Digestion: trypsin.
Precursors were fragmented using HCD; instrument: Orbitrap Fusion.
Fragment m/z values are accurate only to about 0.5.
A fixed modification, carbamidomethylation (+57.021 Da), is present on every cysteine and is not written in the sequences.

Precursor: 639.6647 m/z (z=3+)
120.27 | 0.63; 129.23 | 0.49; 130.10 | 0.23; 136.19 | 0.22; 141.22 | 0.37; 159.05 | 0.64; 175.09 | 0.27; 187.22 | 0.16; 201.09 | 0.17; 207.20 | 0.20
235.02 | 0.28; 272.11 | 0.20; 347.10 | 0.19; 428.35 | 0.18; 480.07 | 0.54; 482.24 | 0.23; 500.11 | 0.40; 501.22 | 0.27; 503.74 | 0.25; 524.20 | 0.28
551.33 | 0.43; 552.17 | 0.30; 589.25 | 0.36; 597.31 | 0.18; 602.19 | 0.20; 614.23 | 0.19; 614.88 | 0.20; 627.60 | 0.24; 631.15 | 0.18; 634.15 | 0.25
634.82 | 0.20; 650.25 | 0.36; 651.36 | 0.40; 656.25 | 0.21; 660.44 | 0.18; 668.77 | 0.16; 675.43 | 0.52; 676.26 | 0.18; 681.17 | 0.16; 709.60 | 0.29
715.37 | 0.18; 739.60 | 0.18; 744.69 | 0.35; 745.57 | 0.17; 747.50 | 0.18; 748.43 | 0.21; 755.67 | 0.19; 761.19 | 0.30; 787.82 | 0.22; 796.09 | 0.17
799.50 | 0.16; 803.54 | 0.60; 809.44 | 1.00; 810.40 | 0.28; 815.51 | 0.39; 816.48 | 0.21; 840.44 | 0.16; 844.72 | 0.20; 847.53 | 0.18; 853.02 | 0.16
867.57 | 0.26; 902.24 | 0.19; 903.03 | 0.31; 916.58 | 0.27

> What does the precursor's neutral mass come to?
Take the m/z, subtract 1.00728, multiply what remains by 3, and you get 1915.972 Da.

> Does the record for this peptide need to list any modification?
No.

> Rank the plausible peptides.
1. RVEDPFAWLKAENWR: confident

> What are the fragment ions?
120.27,imm(F)
129.23,a1
159.05,imm(W)
175.09,y1
597.31,b5
675.43,y5
676.26,y5 isotope
709.60,y11 2+
803.54,y6
815.51,b7
816.48,b7 isotope
916.58,y7

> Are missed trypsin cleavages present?
2, C-terminal to R1 and K10.